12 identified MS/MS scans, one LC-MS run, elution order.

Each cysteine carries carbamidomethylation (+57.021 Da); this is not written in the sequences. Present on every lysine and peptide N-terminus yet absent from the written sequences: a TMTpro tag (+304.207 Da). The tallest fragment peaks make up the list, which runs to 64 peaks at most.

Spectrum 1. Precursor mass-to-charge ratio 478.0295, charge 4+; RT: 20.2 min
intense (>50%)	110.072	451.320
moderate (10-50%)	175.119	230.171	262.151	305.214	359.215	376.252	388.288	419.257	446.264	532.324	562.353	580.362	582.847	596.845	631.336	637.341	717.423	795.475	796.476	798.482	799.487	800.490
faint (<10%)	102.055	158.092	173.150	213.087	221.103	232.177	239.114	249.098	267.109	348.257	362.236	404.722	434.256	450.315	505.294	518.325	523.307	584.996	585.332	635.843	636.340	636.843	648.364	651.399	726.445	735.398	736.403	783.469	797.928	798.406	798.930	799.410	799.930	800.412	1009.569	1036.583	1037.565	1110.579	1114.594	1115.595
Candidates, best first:
1) GGPDKEHEK	99%
Calculated monoisotopic mass: 1908.0887 Da | Matched intensity: 44% | Backbone bonds with an ion: 7 of 8 | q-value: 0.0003 | Measured neutral mass: 1908.089 Da
What each peak is:
451.320 → y1
580.362 → y2
717.423 → y3
359.215 → y3(2+)
362.236 → b1
419.257 → b2
631.336 → b4
532.324 → b5(2+)
596.845 → b6(2+)
562.353 → y2-H2O
102.055 → immonium E
110.072 → immonium H
305.214 → whole tag

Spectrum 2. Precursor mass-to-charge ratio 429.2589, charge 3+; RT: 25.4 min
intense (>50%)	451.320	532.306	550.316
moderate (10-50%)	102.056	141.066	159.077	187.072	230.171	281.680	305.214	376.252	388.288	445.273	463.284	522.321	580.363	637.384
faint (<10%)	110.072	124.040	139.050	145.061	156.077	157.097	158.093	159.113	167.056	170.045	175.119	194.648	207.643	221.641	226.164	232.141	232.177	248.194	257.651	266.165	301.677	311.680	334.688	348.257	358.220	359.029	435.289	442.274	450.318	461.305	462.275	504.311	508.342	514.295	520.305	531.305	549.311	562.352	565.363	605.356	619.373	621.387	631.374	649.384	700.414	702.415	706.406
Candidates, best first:
1) ASSVGEK	99%
Calculated monoisotopic mass: 1284.7535 Da | Matched intensity: 76% | Backbone bonds with an ion: 6 of 6 | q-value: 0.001 | Measured neutral mass: 1284.755 Da
What each peak is:
451.320 → y1
226.164 → y1(2+)
580.363 → y2
637.384 → y3
376.252 → b1
463.284 → b2
550.316 → b3
649.384 → b4
706.406 → b5
562.352 → y2-H2O
281.680 → y2-H2O(2+)
619.373 → y3-H2O
445.273 → b2-H2O
532.306 → b3-H2O
631.374 → b4-H2O
348.257 → a1
435.289 → a2
522.321 → a3
621.387 → a4
157.097 → int. VG
159.077 → int. GE-CO
187.072 → int. GE
102.056 → immonium E
305.214 → whole tag

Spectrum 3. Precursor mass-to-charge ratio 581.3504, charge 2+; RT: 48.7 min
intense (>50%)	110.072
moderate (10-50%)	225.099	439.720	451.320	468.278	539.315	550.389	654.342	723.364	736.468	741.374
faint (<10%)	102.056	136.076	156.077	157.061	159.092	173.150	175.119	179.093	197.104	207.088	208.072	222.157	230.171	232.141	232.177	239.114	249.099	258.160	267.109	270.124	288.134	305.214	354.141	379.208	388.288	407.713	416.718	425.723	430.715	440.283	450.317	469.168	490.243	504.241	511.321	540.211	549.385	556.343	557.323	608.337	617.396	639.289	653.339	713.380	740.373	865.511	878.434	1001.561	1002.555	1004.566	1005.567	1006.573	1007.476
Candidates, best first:
1) IQALAEGR	90%
Calculated monoisotopic mass: 1160.6838 Da | Matched intensity: 4% | Backbone bonds with an ion: 3 of 7 | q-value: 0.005 | Measured neutral mass: 1160.686 Da
What each peak is:
175.119 → y1
232.141 → y2
617.396 → b3
102.056 → immonium E
305.214 → whole tag
Further peaks fit a co-eluting peptide: YADSHEWVK (3+), giving y1 451.320, b2 539.315, y2 550.389, b3 654.342, y3 736.468, b4 741.374, y4 865.511, b5 878.434, b6 1007.476

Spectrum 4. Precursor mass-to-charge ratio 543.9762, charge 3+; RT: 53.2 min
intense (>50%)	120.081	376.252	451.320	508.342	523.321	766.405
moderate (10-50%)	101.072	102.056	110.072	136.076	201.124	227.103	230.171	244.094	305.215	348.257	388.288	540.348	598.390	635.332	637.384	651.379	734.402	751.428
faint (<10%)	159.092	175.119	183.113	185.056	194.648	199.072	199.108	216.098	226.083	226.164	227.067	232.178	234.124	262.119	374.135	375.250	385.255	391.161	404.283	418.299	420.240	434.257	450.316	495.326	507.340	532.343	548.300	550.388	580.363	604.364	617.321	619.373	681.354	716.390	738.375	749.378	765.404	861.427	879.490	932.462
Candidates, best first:
1) AFQDLNEGK	99%
Calculated monoisotopic mass: 1628.9019 Da | Matched intensity: 64% | Backbone bonds with an ion: 8 of 8 | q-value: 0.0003 | Measured neutral mass: 1628.907 Da
What each peak is:
451.320 → y1
226.164 → y1(2+)
508.342 → y2
637.384 → y3
751.428 → y4
376.252 → b1
523.321 → b2
651.379 → b3
766.405 → b4
879.490 → b5
619.373 → y3-H2O
734.402 → y4-NH3
749.378 → b4-NH3
348.257 → a1
495.326 → a2
216.098 → int. QD-CO
244.094 → int. QD
391.161 → int. FQD
101.072 → immonium Q
102.056 → immonium E
120.081 → immonium F
305.215 → whole tag

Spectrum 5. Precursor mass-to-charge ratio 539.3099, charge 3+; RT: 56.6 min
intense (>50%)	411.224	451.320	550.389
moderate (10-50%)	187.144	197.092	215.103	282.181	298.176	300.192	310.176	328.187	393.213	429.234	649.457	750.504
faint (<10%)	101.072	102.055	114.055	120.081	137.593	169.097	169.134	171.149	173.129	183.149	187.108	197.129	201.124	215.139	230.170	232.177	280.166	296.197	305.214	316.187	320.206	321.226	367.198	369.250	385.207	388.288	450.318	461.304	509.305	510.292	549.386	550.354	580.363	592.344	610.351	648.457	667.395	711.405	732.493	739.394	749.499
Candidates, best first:
1) GFTEPLSEK	90%
Calculated monoisotopic mass: 1614.9114 Da | Matched intensity: 15% | Backbone bonds with an ion: 6 of 8 | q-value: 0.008 | Measured neutral mass: 1614.908 Da
What each peak is:
451.320 → y1
580.363 → y2
667.395 → y3
509.305 → b2
610.351 → b3
739.394 → b4
592.344 → b3-H2O
711.405 → a4
102.055 → immonium E
120.081 → immonium F
305.214 → whole tag

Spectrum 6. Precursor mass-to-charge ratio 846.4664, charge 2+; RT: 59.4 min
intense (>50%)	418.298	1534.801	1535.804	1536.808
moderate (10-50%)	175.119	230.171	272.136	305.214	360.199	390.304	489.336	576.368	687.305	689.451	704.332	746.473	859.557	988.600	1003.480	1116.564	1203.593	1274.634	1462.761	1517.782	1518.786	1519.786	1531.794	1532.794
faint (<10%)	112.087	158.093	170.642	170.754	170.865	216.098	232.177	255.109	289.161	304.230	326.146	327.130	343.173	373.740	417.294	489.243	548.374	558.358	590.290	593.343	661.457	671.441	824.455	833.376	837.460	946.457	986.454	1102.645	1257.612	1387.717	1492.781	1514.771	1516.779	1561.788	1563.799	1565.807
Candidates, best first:
1) LASIGLENTEANR	99%
Calculated monoisotopic mass: 1690.9175 Da | Matched intensity: 55% | Backbone bonds with an ion: 12 of 12 | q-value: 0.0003 | Measured neutral mass: 1690.918 Da
What each peak is:
175.119 → y1
289.161 → y2
360.199 → y3
489.243 → y4
590.290 → y5
704.332 → y6
833.376 → y7
946.457 → y8
1003.480 → y9
1116.564 → y10
1203.593 → y11
1274.634 → y12
418.298 → b1
489.336 → b2
576.368 → b3
689.451 → b4
746.473 → b5
859.557 → b6
988.600 → b7
1102.645 → b8
158.093 → y1-NH3
272.136 → y2-NH3
343.173 → y3-NH3
687.305 → y6-NH3
986.454 → y9-NH3
1257.612 → y12-NH3
558.358 → b3-H2O
671.441 → b4-H2O
390.304 → a1
548.374 → a3
661.457 → a4
837.460 → prec-H2O(2+)
216.098 → int. NT
112.087 → immonium R-NH3
305.214 → whole tag

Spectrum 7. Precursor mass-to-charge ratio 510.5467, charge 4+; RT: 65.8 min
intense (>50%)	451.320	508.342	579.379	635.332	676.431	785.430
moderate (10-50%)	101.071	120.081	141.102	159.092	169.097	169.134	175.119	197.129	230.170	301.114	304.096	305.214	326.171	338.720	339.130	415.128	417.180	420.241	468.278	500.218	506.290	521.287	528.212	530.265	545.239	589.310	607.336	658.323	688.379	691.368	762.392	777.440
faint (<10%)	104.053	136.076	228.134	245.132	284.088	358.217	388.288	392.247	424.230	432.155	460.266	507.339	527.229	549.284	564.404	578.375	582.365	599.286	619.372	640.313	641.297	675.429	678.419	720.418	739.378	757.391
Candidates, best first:
1) SNLSAVQIDQDLK	90%
Calculated monoisotopic mass: 2038.1556 Da | Matched intensity: 13% | Backbone bonds with an ion: 6 of 12 | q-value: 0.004 | Measured neutral mass: 2038.158 Da
What each peak is:
451.320 → y1
564.404 → y2
392.247 → b1
506.290 → b2
619.372 → b3
777.440 → b5
101.071 → immonium Q
305.214 → whole tag

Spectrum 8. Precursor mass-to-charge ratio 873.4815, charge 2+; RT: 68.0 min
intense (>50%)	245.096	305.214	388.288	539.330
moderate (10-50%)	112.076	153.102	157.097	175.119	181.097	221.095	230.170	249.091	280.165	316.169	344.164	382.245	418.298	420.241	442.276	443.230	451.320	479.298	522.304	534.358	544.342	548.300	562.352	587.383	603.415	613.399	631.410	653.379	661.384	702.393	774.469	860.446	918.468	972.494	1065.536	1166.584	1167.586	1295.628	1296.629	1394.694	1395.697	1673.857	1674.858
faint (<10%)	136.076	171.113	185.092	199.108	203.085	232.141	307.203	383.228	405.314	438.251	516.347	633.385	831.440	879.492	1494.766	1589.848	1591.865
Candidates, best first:
1) DQLLGFDSDK	90%
Calculated monoisotopic mass: 1744.9493 Da | Matched intensity: 15% | Backbone bonds with an ion: 6 of 9 | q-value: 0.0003 | Measured neutral mass: 1744.948 Da
What each peak is:
451.320 → y1
653.379 → y3
972.494 → y6
420.241 → b1
548.300 → b2
661.384 → b3
774.469 → b4
633.385 → a3
305.214 → whole tag

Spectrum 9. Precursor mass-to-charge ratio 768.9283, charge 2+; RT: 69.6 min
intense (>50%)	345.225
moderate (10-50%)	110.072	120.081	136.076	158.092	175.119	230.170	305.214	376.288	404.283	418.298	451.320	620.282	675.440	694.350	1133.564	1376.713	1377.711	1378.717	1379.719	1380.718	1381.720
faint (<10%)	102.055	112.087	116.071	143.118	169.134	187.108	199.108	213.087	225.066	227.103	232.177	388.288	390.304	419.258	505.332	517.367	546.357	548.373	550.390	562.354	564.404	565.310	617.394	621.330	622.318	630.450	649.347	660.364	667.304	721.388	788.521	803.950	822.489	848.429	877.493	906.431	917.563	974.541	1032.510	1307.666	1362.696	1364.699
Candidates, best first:
1) VTGLLECDGIR	90%
Calculated monoisotopic mass: 1535.8302 Da | Matched intensity: 37% | Backbone bonds with an ion: 8 of 10 | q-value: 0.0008 | Measured neutral mass: 1535.842 Da
What each peak is:
175.119 → y1
345.225 → y3
620.282 → y5
1032.510 → y9
1133.564 → y10
404.283 → b1
505.332 → b2
562.354 → b3
675.440 → b4
788.521 → b5
917.563 → b6
158.092 → y1-NH3
376.288 → a1
102.055 → immonium E
112.087 → immonium R-NH3
305.214 → whole tag

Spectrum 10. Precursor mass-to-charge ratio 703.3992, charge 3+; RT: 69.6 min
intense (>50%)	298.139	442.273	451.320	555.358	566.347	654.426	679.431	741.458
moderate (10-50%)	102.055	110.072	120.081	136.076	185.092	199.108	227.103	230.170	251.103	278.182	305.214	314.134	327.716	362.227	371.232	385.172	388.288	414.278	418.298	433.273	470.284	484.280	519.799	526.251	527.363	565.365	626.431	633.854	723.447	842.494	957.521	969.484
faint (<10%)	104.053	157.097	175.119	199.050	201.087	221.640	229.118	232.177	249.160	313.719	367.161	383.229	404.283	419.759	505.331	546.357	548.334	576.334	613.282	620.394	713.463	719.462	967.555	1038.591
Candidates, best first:
1) HLVSPEAIDYLDK	99%
Calculated monoisotopic mass: 2107.1811 Da | Matched intensity: 83% | Backbone bonds with an ion: 12 of 12 | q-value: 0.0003 | Measured neutral mass: 2107.176 Da
What each peak is:
451.320 → y1
566.347 → y2
679.431 → y3
842.494 → y4
957.521 → y5
442.273 → b1
221.640 → b1(2+)
555.358 → b2
278.182 → b2(2+)
654.426 → b3
327.716 → b3(2+)
741.458 → b4
371.232 → b4(2+)
419.759 → b5(2+)
967.555 → b6
484.280 → b6(2+)
1038.591 → b7
519.799 → b7(2+)
633.854 → b9(2+)
548.334 → y2-H2O
723.447 → b4-H2O
362.227 → b4-H2O(2+)
414.278 → a1
527.363 → a2
626.431 → a3
713.463 → a4
157.097 → int. SP-CO
185.092 → int. SP
199.108 → int. PE-CO
201.087 → int. EA
227.103 → int. PE
229.118 → int. ID
298.139 → int. PEA
314.134 → int. SPE
385.172 → int. SPEA
526.251 → int. PEAID
102.055 → immonium E
110.072 → immonium H
136.076 → immonium Y
305.214 → whole tag

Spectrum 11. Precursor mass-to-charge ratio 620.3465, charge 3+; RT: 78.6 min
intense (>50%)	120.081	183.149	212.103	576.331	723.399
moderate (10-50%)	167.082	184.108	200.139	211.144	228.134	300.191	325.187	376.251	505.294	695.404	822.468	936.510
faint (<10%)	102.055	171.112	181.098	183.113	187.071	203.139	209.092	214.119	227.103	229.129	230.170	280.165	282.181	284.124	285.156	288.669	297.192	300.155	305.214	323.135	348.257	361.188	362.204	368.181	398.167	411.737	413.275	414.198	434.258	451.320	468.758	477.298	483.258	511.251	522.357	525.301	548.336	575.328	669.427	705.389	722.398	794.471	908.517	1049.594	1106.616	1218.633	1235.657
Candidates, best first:
1) AEAFVNLGEPNIPIA	99%
Calculated monoisotopic mass: 1858.0161 Da | Matched intensity: 88% | Backbone bonds with an ion: 12 of 14 | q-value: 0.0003 | From protein: Superoxide dismutase [Fe] 3, chloroplastic (FSD3, Q9FMX0) | Taxon: Arabidopsis thaliana | Measured neutral mass: 1858.018 Da
What each peak is:
203.139 → y2
300.191 → y3
413.275 → y4
376.251 → b1
505.294 → b2
576.331 → b3
723.399 → b4
822.468 → b5
936.510 → b6
1049.594 → b7
1106.616 → b8
1235.657 → b9
282.181 → y3-H2O
705.389 → b4-H2O
1218.633 → b9-NH3
348.257 → a1
477.298 → a2
548.336 → a3
695.404 → a4
794.471 → a5
908.517 → a6
171.112 → int. LG
183.149 → int. IP-CO
184.108 → int. PN-CO
187.071 → int. GE
200.139 → int. NL-CO
209.092 → int. EP-H2O
211.144 → int. IP
212.103 → int. PN
214.119 → int. VN
227.103 → int. EP
228.134 → int. NL
284.124 → int. GEP
285.156 → int. NLG
300.155 → int. LGE
325.187 → int. PNI
361.188 → int. FVN
398.167 → int. GEPN
414.198 → int. NLGE
102.055 → immonium E
120.081 → immonium F
305.214 → whole tag

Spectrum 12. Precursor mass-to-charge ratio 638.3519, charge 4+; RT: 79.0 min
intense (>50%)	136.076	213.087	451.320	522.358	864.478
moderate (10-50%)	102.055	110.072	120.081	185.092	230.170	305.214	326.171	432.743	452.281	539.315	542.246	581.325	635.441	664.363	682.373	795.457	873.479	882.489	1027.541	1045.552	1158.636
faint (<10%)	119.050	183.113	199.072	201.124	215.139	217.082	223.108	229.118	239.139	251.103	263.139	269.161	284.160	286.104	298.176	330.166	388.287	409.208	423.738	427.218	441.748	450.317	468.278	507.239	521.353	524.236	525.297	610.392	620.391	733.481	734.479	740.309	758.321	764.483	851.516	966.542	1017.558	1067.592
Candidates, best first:
1) FETLSYLPDLTDSELAK	99%
Calculated monoisotopic mass: 2549.3762 Da | Matched intensity: 80% | Backbone bonds with an ion: 14 of 16 | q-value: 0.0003 | Measured neutral mass: 2549.378 Da
What each peak is:
451.320 → y1
522.358 → y2
635.441 → y3
764.483 → y4
851.516 → y5
966.542 → y6
1067.592 → y7
452.281 → b1
581.325 → b2
682.373 → b3
795.457 → b4
882.489 → b5
1045.552 → b6
1158.636 → b7
525.297 → y7-H2O(2+)
664.363 → b3-H2O
864.478 → b5-H2O
1027.541 → b6-H2O
1017.558 → a6
183.113 → int. LS-H2O
185.092 → int. PD-CO
199.072 → int. TD-H2O
201.124 → int. LS
213.087 → int. PD
215.139 → int. TL
217.082 → int. TD
223.108 → int. SY-CO
229.118 → int. DL
251.103 → int. SY
326.171 → int. LPD
330.166 → int. DLT
427.218 → int. PDLT
542.246 → int. PDLTD
102.055 → immonium E
120.081 → immonium F
136.076 → immonium Y
305.214 → whole tag

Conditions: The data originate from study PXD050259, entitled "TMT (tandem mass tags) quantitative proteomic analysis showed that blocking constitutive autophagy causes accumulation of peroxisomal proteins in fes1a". The sample was taken from Arabidopsis thaliana. The sample: material: seedlings; medium: MS solid medium. The peptides come from proteins digested with trypsin. The instrument in this experiment was Q Exactive HF; ions were fragmented by HCD.